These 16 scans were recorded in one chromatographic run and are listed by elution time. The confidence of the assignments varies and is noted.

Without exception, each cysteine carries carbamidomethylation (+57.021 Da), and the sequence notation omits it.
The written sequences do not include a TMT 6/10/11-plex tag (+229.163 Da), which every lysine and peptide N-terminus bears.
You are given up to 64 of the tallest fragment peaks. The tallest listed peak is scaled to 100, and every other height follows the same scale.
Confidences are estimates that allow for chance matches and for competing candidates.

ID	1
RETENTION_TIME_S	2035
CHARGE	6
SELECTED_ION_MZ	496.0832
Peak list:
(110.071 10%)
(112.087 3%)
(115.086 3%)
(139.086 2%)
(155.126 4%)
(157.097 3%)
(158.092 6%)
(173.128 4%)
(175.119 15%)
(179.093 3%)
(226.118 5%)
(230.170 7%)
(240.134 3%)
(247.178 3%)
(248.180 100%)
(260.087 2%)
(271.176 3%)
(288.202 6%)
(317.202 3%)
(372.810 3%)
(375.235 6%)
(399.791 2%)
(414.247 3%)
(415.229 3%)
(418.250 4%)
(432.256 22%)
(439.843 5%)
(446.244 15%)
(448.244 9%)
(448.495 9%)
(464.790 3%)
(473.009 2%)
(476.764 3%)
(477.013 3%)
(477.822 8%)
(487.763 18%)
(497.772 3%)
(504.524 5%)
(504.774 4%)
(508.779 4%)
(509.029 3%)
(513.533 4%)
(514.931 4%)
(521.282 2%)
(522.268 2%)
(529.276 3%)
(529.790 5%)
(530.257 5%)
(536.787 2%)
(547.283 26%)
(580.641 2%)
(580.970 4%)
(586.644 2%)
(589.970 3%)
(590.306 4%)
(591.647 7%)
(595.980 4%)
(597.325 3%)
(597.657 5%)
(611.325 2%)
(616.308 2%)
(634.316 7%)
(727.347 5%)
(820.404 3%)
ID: no reliable match

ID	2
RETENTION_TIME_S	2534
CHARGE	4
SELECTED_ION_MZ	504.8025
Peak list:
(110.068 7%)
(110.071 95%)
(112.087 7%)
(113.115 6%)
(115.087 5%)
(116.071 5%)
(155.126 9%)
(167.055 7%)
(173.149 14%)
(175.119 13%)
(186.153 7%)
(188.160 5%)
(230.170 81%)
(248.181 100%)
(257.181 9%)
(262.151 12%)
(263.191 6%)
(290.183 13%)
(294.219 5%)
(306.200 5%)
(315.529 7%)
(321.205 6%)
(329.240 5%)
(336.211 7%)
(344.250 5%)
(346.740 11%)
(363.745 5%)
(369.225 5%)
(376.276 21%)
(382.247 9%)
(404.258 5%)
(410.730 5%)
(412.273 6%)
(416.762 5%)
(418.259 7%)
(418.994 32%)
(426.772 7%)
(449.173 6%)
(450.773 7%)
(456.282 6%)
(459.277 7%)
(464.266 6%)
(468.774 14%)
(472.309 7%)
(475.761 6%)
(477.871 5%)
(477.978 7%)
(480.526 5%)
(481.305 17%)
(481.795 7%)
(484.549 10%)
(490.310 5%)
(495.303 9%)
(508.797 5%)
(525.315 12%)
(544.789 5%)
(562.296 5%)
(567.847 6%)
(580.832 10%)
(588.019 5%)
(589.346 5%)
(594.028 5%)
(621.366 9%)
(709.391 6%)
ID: unassigned

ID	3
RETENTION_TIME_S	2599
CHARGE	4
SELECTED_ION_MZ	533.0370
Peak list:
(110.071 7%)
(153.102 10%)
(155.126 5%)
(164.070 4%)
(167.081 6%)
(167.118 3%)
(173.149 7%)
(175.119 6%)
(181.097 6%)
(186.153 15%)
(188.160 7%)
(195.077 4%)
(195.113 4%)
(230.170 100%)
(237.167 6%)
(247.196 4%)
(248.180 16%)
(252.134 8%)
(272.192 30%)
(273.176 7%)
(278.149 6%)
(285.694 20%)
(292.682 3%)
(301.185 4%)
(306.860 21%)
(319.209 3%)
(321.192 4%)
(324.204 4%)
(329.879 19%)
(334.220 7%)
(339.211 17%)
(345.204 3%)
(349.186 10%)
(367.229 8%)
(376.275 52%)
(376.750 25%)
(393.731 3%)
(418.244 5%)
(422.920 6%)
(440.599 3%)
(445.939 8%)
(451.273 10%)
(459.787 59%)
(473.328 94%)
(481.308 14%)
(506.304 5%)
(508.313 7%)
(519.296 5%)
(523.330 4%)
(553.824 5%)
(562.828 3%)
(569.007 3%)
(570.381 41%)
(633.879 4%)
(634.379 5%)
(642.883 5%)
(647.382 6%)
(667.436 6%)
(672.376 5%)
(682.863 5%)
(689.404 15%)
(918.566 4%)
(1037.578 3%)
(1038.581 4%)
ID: not identified

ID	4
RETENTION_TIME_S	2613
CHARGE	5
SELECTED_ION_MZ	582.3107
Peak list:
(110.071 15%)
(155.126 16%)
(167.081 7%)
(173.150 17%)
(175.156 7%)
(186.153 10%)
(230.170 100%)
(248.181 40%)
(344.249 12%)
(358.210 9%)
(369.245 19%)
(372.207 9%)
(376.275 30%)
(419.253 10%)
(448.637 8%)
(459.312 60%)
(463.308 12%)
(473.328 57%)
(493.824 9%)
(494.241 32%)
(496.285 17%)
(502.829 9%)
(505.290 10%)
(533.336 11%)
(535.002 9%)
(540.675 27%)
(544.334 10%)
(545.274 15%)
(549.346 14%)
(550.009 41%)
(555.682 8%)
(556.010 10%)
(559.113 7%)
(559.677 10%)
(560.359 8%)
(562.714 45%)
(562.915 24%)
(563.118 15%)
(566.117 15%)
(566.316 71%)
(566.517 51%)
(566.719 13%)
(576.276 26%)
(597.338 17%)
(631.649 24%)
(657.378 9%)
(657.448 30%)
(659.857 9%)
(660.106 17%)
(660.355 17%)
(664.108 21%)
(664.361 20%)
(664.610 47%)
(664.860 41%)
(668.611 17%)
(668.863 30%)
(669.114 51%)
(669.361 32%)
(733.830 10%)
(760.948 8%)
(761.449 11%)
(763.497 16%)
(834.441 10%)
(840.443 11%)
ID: unassigned

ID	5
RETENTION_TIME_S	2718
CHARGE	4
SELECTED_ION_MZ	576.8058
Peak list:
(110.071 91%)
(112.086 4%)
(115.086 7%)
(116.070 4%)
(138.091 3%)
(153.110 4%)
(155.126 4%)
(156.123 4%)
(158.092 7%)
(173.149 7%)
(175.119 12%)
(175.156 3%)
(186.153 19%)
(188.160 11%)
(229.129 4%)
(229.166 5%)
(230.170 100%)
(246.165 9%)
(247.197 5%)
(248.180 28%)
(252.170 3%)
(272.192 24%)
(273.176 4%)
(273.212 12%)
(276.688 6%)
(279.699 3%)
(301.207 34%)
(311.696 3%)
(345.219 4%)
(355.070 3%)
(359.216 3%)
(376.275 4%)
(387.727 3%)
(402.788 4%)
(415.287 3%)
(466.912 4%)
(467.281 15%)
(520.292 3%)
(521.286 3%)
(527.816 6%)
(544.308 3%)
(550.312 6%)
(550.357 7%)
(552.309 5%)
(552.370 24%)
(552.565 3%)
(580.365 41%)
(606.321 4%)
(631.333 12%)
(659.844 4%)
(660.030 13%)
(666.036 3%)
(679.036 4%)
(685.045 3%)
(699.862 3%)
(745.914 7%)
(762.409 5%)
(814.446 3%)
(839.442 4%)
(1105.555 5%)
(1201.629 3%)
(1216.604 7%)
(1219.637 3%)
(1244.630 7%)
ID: unknown

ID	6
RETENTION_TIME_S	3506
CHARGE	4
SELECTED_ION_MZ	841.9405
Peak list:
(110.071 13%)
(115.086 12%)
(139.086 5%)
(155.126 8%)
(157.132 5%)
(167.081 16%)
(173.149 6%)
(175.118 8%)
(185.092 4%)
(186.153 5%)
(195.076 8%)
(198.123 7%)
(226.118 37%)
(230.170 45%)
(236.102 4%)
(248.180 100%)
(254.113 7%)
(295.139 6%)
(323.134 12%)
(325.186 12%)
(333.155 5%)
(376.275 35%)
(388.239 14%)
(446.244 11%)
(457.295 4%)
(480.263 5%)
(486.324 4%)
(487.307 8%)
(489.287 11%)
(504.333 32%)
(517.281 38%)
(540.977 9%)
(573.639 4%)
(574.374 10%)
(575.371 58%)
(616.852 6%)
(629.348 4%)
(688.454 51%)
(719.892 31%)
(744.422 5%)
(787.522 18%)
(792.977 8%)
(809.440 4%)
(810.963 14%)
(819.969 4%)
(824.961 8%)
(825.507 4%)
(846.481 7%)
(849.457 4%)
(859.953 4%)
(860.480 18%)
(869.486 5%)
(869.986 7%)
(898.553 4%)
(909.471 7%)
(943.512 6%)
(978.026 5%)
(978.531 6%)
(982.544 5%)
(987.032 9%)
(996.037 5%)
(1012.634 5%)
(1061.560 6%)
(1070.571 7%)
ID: no peptide assigned

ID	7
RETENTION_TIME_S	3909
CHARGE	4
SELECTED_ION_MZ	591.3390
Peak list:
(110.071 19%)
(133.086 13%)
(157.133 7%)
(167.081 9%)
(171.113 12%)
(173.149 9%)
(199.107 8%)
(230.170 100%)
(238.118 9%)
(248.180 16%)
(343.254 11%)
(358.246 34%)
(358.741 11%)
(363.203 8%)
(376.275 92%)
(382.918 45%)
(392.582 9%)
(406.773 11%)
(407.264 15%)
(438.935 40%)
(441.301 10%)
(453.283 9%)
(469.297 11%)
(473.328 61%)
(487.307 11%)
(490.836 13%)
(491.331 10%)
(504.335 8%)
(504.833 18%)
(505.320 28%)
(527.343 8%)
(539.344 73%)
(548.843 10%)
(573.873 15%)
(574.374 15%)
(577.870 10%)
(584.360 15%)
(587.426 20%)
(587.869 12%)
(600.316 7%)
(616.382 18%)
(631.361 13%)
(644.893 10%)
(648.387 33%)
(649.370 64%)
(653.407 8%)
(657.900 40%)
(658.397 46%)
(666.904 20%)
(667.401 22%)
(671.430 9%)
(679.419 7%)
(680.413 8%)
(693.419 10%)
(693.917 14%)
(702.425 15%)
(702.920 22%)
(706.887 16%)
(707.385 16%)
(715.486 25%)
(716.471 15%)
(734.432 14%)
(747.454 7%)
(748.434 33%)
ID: no peptide assigned

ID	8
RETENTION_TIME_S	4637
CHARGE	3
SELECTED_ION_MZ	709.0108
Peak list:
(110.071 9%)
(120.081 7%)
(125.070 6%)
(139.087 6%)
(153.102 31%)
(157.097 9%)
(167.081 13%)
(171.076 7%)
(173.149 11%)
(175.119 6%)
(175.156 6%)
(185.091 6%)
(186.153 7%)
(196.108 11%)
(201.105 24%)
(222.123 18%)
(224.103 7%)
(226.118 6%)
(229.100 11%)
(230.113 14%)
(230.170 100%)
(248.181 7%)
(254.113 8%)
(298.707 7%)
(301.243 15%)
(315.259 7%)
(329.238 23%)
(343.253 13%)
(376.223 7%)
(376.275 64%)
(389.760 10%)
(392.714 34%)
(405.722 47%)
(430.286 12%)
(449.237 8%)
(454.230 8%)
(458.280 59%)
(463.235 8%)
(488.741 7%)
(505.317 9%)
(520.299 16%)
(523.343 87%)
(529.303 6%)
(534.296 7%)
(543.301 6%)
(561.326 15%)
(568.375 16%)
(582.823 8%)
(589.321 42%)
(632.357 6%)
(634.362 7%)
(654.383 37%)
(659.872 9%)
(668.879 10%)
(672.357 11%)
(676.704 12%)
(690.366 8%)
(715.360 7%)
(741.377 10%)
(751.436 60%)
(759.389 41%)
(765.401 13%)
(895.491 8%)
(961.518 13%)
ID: no confident match

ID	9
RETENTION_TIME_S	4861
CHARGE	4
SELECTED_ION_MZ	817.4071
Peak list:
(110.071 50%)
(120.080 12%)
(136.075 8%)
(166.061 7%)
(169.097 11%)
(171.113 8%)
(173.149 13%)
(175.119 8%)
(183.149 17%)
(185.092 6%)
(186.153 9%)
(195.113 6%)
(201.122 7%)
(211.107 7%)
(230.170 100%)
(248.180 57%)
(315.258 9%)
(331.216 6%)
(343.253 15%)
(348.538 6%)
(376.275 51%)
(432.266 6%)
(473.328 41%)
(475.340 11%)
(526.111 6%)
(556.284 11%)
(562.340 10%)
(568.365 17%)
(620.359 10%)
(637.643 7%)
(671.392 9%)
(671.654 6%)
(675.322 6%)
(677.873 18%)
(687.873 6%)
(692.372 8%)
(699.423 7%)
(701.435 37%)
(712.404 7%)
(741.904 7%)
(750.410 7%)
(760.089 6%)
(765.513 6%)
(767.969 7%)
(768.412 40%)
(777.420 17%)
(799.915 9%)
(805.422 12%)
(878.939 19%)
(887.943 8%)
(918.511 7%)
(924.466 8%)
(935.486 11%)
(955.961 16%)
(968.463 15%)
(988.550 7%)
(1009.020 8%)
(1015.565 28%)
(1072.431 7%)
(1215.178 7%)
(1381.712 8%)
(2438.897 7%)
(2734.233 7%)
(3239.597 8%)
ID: no reliable match

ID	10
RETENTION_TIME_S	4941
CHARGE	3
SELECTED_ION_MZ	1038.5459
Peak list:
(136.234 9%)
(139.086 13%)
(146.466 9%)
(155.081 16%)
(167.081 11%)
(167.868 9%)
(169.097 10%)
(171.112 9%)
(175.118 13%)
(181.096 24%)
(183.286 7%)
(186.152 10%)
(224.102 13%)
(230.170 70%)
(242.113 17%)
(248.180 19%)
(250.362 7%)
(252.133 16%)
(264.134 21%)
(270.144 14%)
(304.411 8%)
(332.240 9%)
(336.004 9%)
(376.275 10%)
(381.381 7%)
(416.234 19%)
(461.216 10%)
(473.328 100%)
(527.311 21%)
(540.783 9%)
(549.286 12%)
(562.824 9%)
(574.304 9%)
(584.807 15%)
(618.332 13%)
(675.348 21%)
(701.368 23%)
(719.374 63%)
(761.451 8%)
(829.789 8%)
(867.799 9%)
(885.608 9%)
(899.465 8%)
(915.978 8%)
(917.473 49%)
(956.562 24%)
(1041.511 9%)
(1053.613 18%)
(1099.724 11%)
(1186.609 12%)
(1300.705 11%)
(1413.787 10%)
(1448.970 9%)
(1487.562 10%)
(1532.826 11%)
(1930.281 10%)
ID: unknown

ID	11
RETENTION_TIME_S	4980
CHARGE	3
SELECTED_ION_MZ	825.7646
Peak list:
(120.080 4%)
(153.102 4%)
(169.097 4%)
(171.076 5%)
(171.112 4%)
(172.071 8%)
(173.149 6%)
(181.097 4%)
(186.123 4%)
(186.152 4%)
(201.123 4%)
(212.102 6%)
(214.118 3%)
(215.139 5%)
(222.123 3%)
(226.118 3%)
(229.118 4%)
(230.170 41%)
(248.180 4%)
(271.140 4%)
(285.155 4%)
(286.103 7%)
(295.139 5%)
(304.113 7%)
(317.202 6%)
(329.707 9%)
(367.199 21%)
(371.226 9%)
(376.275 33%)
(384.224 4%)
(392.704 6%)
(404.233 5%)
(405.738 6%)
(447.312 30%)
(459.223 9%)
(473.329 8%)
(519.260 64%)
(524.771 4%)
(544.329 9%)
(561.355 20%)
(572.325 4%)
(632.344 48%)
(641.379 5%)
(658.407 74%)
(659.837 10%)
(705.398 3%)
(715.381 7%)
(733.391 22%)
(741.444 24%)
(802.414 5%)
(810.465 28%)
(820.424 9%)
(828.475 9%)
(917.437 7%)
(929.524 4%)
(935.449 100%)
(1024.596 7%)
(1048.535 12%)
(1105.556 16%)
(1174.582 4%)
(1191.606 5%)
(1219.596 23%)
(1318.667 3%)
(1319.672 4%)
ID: unknown

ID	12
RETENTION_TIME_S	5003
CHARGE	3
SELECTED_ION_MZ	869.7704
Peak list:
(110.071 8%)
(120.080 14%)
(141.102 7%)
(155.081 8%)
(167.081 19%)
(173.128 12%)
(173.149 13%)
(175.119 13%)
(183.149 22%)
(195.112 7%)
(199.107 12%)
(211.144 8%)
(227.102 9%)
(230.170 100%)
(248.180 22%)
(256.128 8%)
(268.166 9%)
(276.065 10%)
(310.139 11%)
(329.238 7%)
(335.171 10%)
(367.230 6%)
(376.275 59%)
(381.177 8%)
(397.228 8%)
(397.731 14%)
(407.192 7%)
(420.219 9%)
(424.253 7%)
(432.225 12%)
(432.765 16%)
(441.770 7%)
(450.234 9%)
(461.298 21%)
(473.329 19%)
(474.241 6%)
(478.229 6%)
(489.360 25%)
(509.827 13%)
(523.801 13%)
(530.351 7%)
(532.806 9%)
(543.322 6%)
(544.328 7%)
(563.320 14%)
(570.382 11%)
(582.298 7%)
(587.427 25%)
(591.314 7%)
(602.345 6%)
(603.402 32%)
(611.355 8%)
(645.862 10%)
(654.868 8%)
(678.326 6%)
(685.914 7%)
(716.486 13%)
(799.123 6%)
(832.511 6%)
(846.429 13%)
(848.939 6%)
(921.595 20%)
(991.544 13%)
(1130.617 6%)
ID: TSRAPSVAT[+79.9663]VGS[+79.9663]ICDLNLK
Conf.: very low
Not ruled out: TSRAPS[+79.9663]VAT[+79.9663]VGSICDLNLK (very low); TS[+79.9663]RAPS[+79.9663]VATVGSICDLNLK (very low); TS[+79.9663]RAPSVAT[+79.9663]VGSICDLNLK (very low)
These differ only in where the modification sits.
Labelled peaks for the leading candidate:
376.275 y1
489.360 y2
603.402 y3
716.486 y4
991.544 y6
230.170 intact tag

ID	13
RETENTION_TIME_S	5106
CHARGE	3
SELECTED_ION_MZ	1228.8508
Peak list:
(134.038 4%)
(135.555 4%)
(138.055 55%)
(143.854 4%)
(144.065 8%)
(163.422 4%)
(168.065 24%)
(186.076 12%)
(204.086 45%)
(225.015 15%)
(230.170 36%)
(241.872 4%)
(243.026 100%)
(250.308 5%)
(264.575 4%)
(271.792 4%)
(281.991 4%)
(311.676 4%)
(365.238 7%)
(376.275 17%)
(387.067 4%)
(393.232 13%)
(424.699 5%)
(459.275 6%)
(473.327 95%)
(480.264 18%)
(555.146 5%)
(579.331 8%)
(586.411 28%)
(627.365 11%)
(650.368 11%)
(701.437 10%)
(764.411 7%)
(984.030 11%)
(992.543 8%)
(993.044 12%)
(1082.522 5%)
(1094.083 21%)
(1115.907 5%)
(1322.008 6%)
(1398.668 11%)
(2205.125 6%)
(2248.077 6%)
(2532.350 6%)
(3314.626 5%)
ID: no peptide assigned

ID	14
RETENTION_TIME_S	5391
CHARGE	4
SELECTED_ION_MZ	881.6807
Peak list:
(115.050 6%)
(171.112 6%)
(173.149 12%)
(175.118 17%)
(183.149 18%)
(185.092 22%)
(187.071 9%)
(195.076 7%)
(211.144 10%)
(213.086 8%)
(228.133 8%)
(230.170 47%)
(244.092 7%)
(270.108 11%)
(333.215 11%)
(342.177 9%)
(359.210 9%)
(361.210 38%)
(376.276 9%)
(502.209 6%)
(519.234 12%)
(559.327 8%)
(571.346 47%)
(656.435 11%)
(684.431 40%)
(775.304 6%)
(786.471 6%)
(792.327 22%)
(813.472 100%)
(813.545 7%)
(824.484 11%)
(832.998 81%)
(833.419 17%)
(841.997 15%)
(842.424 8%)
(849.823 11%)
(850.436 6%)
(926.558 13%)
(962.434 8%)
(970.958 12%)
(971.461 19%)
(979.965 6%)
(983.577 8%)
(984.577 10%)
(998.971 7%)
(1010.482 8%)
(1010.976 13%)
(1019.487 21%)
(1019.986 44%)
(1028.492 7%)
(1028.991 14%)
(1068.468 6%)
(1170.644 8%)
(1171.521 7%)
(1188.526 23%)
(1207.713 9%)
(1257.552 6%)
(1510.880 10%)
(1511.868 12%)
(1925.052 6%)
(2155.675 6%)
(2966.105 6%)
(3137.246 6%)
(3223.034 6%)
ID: unknown

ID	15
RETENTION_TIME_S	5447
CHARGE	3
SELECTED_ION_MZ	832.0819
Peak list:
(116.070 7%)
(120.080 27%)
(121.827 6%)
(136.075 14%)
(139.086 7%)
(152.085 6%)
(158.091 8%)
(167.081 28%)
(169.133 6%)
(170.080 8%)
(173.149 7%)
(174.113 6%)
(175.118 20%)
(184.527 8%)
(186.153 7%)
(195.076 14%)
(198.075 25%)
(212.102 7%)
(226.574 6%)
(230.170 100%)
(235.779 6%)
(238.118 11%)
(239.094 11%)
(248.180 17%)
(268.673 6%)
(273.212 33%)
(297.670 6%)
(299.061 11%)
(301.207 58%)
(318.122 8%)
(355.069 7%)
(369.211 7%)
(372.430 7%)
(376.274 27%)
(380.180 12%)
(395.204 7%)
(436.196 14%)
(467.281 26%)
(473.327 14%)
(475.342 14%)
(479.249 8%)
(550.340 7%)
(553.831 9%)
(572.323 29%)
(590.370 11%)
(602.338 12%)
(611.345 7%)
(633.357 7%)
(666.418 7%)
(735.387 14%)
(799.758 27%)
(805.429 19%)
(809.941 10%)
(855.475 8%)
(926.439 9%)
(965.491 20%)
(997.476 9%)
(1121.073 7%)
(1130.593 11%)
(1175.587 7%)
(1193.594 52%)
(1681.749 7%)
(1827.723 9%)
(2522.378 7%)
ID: APS[+79.9663]PLGPTRDPVATFLETCR
Conf.: fairly high
Not ruled out: none
Residues whose order the peaks leave open: P2-D10, P11-V12, T14-E17, T18-C19
Labelled peaks:
175.118 y1
436.196 y3
926.439 y7
997.476 y8
1193.594 y10
301.207 b1
158.091 y1-NH3
318.122 y2-NH3
1175.587 y10-H2O
467.281 b3-H3PO4
602.338 b10-H3PO4++
273.212 a1
369.211 int(LGPT)
120.080 immonium F
230.170 intact tag

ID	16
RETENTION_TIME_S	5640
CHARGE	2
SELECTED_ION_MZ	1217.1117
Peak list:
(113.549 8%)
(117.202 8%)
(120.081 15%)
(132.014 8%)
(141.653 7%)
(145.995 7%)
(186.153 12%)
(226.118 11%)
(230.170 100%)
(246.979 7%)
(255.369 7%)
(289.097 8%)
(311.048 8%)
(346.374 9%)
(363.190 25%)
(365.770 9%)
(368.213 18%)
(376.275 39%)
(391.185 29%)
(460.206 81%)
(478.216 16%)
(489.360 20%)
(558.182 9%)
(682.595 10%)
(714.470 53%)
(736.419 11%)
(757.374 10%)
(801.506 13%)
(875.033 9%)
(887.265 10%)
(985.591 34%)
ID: ELADITLDPPPNCS[+79.9663]AGPK
Conf.: low
Not ruled out: CS[+79.9663]PTVAFVEFPSSPQLK with an M+1 precursor (very low); ELADIT[+79.9663]LDPPPNCSAGPK (very low)
Labelled peaks for the leading candidate:
376.275 y1
985.591 b7
230.170 intact tag

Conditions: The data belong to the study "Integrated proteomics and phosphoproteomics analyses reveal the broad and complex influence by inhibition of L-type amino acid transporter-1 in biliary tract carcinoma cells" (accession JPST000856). The biological material was derived from Homo sapiens. Recorded for this sample: strain: HuCCT1; material: biliary tract cancer cells; extract: IMAC phosphopeptide enrichment. enzyme=trypsin. The mass spectrometer used for acquisition was Q Exactive.